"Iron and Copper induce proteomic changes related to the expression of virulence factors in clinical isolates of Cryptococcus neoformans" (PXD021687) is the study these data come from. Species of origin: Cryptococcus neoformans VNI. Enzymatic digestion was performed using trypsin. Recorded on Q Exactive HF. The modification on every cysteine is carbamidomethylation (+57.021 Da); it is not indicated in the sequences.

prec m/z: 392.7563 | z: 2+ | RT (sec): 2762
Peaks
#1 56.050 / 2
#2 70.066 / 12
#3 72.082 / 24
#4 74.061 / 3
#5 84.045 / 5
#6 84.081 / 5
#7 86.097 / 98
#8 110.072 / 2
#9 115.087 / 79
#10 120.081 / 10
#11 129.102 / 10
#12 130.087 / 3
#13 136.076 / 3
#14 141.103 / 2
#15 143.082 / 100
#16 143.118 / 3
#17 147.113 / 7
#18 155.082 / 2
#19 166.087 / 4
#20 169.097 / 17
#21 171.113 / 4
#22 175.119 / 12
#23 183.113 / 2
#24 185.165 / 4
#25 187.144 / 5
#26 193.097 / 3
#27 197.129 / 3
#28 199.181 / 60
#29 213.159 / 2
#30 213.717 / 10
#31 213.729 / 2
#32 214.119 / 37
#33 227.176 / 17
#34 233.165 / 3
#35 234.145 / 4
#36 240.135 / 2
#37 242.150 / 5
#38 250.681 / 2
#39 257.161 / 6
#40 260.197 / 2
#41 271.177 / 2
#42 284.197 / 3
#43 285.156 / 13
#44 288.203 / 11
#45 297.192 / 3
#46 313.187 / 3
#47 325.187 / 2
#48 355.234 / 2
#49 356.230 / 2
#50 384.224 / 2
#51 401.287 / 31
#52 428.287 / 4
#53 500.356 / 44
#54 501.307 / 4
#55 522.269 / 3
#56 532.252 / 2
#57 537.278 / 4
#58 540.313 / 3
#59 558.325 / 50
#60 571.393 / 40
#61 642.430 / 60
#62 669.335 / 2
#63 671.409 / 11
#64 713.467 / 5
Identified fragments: immonium V (72.08); immonium L/I (86.10); a2 (115.09); b2 (143.08); AV-CO internal (143.12); AV internal (171.11); y1 (175.12); VL-CO internal (185.17); VL internal (213.16); b3 (214.12); AAV internal (242.15); y4++ (250.68); a4 (257.16); y2-NH3 (271.18); b4 (285.16); y2 (288.20); AAAV internal (313.19); AAVL internal (355.23); a5 (356.23); b5 (384.22); y3 (401.29); y4 (500.36); y5 (571.39); y6 (642.43); y7 (713.47)
Shortlist:
  AAAAVLLR (99%)
PTMs: none
Calculated mass: 783.4967 Da
Bonds covered: 7 of 7
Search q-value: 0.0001
Taxon: Cryptococcus neoformans
Observed mass: 783.498 Da
Likely interfering peptide: LLGPGLSK, charge 2, m/z 392.75; its peaks: y1 (147.11); b2 (227.18); y2 (234.15); b3 (284.20); y5 (501.31); y6 (558.33); y7 (671.41)